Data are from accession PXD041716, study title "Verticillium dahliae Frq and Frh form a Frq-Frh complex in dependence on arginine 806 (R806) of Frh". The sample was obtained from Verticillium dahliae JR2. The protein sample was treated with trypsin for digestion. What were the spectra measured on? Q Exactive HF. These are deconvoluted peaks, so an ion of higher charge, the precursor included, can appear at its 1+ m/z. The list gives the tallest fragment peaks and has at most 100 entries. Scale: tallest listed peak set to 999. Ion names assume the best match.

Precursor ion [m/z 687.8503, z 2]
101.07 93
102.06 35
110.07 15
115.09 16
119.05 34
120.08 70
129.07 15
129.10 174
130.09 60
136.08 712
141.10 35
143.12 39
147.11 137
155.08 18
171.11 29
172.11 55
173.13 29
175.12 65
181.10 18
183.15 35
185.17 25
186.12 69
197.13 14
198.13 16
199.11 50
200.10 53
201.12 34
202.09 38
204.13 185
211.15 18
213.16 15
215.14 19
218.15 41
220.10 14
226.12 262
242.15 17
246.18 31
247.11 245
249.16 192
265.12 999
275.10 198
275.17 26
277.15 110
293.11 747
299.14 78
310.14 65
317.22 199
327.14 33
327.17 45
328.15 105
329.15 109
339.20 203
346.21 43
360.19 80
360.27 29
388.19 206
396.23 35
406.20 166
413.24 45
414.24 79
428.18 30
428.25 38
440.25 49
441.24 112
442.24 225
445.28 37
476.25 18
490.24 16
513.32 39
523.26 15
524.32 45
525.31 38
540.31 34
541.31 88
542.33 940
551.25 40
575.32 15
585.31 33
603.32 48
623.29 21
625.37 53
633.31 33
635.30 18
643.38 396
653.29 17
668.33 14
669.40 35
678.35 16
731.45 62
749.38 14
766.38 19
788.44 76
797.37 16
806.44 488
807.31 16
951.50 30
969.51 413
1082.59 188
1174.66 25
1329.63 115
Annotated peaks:
101.07 → immonium Q
102.06 → a_1
129.10 → y_1-18
130.09 → y_1-17
136.08 → immonium Y
143.12 → internal IG-28
147.11 → y_1
171.11 → internal IG
181.10 → internal TP-18
186.12 → y_2-18
198.13 → internal PQ-28
199.11 → internal TP
204.13 → y_2
226.12 → internal PQ
242.15 → internal QI
249.16 → internal YL-28
265.12 → a_2
275.10 → b_2-18
277.15 → internal YL
293.11 → b_2
299.14 → internal YY-28
317.22 → y_3
327.14 → internal YY
327.17 → internal TPQ
339.20 → internal PQI
388.19 → b_3-18
406.20 → b_3
428.18 → internal YYT
428.25 → y_4-17
440.25 → internal TPQI
445.28 → y_4
476.25 → y_8-18^2
525.31 → y_5-17
542.33 → y_5
551.25 → b_4-18
643.38 → y_6
788.44 → y_7-18
806.44 → y_7
951.50 → y_8-18
969.51 → y_8
1082.59 → y_9
Peptide call: EYLYYTPQIGK (confident, 99%)
Molecular formula: C66H95N13O19
Calculated monoisotopic mass: 1373.6867 Da
Explained intensity: 74%
Organism: Verticillium dahliae
Observed mass: 1373.686 Da
Residues the ladder does not order: E1-Y2